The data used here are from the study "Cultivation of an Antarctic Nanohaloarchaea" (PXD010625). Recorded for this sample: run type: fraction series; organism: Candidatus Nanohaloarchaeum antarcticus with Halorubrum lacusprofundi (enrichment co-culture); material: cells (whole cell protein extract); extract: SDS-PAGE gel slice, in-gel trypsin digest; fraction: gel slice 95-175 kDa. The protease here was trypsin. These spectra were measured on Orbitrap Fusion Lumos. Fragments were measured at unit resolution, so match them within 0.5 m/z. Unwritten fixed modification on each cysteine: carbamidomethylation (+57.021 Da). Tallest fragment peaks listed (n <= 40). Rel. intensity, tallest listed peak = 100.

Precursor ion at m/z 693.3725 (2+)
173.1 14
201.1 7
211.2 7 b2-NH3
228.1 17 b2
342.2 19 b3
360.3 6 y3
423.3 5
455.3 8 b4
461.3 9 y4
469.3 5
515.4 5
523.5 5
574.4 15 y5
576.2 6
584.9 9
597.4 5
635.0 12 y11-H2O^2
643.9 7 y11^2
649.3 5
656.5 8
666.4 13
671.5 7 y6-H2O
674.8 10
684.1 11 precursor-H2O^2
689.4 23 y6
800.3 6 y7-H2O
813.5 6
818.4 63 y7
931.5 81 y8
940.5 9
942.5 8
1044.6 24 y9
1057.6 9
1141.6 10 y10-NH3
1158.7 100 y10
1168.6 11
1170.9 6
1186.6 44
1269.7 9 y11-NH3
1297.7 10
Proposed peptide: VQNLLEDLTGQR
Estimated confidence: firm
Formula: C58H100N18O21
Theoretical neutral mass: 1384.7310 Da
Precursor error: -0.4 ppm
Intensity explained: 68%
Bond coverage: 9 of 11
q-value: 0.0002
Neutral mass: 1384.730 Da